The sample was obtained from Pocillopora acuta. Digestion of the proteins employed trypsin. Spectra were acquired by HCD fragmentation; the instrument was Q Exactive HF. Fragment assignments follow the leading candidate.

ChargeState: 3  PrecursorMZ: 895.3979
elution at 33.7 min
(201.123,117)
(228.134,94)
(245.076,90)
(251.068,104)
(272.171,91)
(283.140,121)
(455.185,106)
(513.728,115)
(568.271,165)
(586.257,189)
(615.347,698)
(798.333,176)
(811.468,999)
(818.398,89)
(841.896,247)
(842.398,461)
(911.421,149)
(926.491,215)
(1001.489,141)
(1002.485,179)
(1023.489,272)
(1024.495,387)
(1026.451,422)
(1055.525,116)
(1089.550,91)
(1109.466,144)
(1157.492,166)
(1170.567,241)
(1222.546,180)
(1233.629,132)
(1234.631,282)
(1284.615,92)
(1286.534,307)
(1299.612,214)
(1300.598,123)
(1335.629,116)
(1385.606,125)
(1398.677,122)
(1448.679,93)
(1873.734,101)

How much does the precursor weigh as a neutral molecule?
Result 2683.172 Da; calc: (m/z − 1.00728) × 3.

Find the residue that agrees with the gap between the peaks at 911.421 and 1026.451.
Delta = 115.030; match: aspartate (D) (residue mass 115.027).

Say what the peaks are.
- 245.08: ED internal
- 455.19: b4-NH3
- 513.73: b9++
- 586.26: b5
- 615.35: y5
- 798.33: b7
- 811.47: y7
- 911.42: b8
- 926.49: y8
- 1026.45: b9
- 1157.49: b10
- 1170.57: y10
- 1286.53: b11
- 1299.61: y11
- 1385.61: b12
- 1398.68: y12
- 1873.73: b16

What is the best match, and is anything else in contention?
ERADNPDLDMEVEDEDPVPEITR (confidence 90%)

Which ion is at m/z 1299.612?
m/z 1299.612 is identified as y11, representing the last 11 residues (EDEDPVPEITR), charge 1+.

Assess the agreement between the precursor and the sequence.
By calculation the m/z is 895.4046, which means an error of -7.5 ppm.

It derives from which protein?
vesicle-fusing ATPase (pdam_00022400, A0A3M6UGG9, Pocillopora damicornis), residues 707 to 729 (shared; other genes: 1).

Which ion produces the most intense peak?
m/z 811.468 represents y7, namely the last 7 residues (PVPEITR), charge 1+.